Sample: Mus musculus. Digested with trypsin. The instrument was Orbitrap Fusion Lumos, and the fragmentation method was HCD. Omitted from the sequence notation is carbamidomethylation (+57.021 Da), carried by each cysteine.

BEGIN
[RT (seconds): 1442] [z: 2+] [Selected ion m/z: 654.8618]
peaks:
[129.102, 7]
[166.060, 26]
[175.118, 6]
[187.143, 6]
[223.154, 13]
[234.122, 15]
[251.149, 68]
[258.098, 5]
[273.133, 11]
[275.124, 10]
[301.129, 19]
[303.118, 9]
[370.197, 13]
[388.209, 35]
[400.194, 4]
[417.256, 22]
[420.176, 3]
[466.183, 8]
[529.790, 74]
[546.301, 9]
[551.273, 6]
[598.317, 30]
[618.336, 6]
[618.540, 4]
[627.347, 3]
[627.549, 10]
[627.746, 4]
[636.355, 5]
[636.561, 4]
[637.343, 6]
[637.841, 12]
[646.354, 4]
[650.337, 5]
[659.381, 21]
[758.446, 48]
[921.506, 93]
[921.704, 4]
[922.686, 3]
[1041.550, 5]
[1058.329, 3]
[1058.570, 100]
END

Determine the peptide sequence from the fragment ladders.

Precursor m/z 654.8618, charge 2+, neutral mass 1307.709 Da.

Beginning at water plus a proton (19.018), read the y ions from the C-terminus:
y1 175.118: +156.100 = R
y 417.256: +242.138 = perhaps E + L/I, or K + N (order unknown)
y 546.301: +129.045 = E
y 659.381: +113.080 = L/I
y 758.446: +99.065 = V
y 921.506: +163.060 = Y
y 1058.570: +137.064 = H
Step from the last y ion to MH+: 250.15 = perhaps H + L/I (order unknown)

Beginning at a proton (1.007), read the b ions from the N-terminus:
b2 251.149: +250.142 = perhaps H + L/I (order unknown)
b3 388.209: +137.060 = H
b4 551.273: +163.064 = Y
b5 650.337: +99.064 = V

From these steps alone: <250.142>HYVLE<242.138>R. Mass does not tell L from I, so L stands for either.

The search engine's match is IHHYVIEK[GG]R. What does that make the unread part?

IH accounts for the 250.142 gap (calc. 250.143).
K[GG] accounts for the 242.138 gap (calc. 242.138).
Peptide mass: 1307.710 Da (calculated).

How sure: firm
Fragment ions:
y1	175.118
a2	223.154
b2	251.149
internal HY-CO	273.133
internal HH	275.124
internal HY	301.129
b3-H2O	370.197
b3	388.209
internal HYV	400.194
y2	417.256
y7²⁺	529.790
y3	546.301
b4	551.273
y8²⁺	598.317
parent-NH3²⁺	646.354
b5	650.337
y4	659.381
y5	758.446
y6	921.506
y7-NH3	1041.550
y7	1058.570